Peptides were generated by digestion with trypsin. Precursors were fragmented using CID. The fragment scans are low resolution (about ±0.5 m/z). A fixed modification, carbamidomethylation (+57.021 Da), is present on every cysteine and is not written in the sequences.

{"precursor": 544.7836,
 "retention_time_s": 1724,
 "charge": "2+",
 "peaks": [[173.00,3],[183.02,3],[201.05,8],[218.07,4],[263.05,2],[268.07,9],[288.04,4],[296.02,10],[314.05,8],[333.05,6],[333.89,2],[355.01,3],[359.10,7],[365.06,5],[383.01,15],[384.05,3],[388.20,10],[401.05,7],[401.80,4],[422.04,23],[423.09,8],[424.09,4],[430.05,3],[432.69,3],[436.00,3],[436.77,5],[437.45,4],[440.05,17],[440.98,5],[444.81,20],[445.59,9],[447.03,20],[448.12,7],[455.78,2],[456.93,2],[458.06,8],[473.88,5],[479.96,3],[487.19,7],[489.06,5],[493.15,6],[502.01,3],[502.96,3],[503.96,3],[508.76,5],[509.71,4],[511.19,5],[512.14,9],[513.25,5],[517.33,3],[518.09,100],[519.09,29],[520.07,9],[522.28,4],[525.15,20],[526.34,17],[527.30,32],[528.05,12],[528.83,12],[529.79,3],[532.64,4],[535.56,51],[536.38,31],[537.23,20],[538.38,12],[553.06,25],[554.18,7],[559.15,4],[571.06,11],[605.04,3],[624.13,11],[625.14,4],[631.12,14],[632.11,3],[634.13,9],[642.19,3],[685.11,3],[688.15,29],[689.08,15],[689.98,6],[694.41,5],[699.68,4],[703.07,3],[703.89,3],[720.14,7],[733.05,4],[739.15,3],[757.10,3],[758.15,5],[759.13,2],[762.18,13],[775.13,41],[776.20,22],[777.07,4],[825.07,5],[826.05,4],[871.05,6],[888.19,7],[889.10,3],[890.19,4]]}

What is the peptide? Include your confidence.
EAISGIANDAK (99%)

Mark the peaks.
218.07,y2 +AK
333.05,y3 +D
447.03,y4 +N
518.09,y5 +A
631.12,y6 +I
688.15,y7 +G
775.13,y8 +S
388.20,y8++
444.81,y9++ +I
314.05,b3 +EAI
401.05,b4 +S
458.06,b5 +G
571.06,b6 +I
642.19,b7 +A
758.15,y8-NH3
296.02,b3-H2O
383.01,b4-H2O
440.05,b5-H2O
553.06,b6-H2O
624.13,b7-H2O
739.15,b8-NH3
173.00,a2
535.56,precursor-H2O++
384.05,b4-H2O isotope
440.98,b5-H2O isotope
448.12,y4 isotope
519.09,y5 isotope
554.18,b6-H2O isotope
625.14,b7-H2O isotope
632.11,y6 isotope
689.08,y7 isotope
759.13,y8-NH3 isotope
776.20,y8 isotope

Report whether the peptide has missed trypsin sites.
None.